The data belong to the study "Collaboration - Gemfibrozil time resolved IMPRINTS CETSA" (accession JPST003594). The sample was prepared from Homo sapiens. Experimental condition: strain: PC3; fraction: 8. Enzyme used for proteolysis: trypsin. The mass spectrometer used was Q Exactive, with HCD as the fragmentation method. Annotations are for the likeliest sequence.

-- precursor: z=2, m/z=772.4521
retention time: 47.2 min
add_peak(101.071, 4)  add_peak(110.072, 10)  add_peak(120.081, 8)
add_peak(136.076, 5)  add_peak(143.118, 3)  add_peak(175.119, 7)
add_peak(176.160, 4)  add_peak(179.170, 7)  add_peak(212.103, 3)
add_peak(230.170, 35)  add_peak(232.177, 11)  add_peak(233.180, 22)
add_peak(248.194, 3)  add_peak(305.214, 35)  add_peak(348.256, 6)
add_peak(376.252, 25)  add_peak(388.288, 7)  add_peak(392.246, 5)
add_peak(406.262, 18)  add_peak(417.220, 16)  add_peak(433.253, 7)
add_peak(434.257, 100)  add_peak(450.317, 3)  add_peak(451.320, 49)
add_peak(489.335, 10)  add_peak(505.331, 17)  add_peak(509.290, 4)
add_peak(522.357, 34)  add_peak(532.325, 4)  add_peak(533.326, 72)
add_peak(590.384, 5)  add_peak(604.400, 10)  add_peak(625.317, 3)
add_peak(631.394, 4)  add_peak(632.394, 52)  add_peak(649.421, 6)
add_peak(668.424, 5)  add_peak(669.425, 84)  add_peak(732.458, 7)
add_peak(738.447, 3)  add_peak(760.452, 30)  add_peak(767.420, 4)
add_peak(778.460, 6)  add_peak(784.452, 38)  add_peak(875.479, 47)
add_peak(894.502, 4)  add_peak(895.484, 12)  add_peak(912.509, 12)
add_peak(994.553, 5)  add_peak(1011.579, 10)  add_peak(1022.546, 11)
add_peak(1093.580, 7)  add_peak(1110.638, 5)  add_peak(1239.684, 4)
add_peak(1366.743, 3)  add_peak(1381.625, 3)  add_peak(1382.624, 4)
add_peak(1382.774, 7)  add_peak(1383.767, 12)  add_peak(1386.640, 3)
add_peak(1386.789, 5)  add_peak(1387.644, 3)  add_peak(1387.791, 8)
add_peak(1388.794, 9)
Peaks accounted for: 451.320 -> y_1 +K[TMTpro]; 522.357 -> y_2 +A; 669.425 -> y_3 +F; 784.452 -> y_4 +N[Deamidated]; 912.509 -> y_5 +Q; 1011.579 -> y_6 +V; 1110.638 -> y_7 +V; 434.257 -> b_1 +[TMTpro]-E; 533.326 -> b_2 +V; 632.394 -> b_3 +V; 760.452 -> b_4 +Q; 875.479 -> b_5 +N[Deamidated]; 1022.546 -> b_6 +F; 1093.580 -> b_7 +A; 767.420 -> y_4-NH3; 895.484 -> y_5-NH3; 994.553 -> y_6-NH3; 406.262 -> a_1; 505.331 -> a_2; 604.400 -> a_3; 732.458 -> a_4; 101.071 -> Imm-Q; 120.081 -> Imm-F; 305.214 -> intact tag
Best match: [TMTpro]-EVVQN[Deamidated]FAK[TMTpro]
Estimated confidence: 0.99
Elemental formula: C58[13C]14H116N12[15N]4O20
Theoretical neutral mass: 1542.8903 Da
Error: -0.4 ppm
Explained intensity: 70%
Cleavages seen: 7 of 7
Protein: Coactosin-like protein (COTL1, Q14019)
Position in protein: 103-110
Neutral mass: 1542.890 Da
Order not fixed by the main ion series: none